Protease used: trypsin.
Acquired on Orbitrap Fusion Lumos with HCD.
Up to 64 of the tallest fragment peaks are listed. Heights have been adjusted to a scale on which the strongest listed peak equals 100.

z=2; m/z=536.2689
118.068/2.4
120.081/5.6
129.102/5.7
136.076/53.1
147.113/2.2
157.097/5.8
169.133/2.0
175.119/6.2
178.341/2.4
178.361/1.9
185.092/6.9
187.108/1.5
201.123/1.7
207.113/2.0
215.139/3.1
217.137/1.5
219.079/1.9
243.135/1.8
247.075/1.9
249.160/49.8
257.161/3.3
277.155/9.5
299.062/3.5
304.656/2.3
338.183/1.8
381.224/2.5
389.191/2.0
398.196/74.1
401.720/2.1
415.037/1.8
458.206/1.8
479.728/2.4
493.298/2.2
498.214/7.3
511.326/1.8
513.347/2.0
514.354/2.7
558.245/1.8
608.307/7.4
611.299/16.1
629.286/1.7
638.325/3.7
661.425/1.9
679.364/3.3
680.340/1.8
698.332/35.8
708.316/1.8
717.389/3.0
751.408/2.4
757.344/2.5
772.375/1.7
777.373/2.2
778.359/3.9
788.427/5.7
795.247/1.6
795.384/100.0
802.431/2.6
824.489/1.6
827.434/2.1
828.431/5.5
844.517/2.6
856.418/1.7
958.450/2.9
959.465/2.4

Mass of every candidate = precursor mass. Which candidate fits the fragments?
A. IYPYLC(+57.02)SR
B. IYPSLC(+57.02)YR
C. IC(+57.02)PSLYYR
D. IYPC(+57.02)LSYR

Result: B, IYPSLC(+57.02)YR. For the b and y ions, the match counts are 7 for A, 10 for B, 5 for C and 8 for D.

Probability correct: 99%
Interpreted peaks: 136.076 imm(Y) | 157.097 internal PS-28 | 175.119 y1 | 185.092 internal PS | 201.123 internal SL | 249.160 a2 | 277.155 b2 | 338.183 y2 | 389.191 y6-18^2 | 398.196 y6^2 | 458.206 internal PSLC(+57.02) | 479.728 y7^2 | 498.214 y3 | 611.299 y4 | 698.332 y5 | 777.373 y6-18 | 778.359 y6-17 | 795.384 y6 | 958.450 y7